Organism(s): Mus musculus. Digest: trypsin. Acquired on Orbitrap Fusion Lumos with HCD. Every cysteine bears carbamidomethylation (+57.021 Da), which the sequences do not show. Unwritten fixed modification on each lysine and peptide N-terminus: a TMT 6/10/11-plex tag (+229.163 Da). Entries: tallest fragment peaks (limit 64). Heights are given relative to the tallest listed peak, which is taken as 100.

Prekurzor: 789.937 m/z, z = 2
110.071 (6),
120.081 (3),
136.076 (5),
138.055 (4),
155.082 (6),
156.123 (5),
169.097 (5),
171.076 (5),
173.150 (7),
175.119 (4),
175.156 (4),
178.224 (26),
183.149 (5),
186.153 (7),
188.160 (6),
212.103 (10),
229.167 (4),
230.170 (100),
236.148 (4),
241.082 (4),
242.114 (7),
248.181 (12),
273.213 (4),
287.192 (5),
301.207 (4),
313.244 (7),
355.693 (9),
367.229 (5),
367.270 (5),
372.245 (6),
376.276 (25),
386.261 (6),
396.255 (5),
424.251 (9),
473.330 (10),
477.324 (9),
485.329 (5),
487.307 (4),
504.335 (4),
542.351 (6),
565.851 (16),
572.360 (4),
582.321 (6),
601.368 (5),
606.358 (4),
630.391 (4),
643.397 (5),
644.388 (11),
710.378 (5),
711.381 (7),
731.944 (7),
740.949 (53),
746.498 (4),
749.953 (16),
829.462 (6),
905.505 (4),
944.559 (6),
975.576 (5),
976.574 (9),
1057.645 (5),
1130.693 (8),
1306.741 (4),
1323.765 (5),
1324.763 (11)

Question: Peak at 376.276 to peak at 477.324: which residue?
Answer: Between the peaks lies a gap of 101.048, matching threonine (T), for which the residue mass is 101.048.

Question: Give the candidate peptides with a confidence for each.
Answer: GHLS(ph)EGLVTK
How sure: high

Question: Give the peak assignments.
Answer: y1 376.276 | y2 477.324 | y5 746.498 | b1 287.192 | b2 424.251 | y7-H3PO4 944.559 | y8-H3PO4 1057.645 | b4-H3PO4 606.358 | b7-H3PO4 905.505 | a2 396.255 | parent-H3PO4²⁺ 740.949 | imm. H 110.071 | whole tag 230.170

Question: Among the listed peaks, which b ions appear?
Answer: b1 and b2.

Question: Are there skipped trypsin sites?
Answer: The peptide contains none.

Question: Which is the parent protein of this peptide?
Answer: Mitogen-activated protein kinase 6 (Mapk6, Q61532), residues 186 to 195.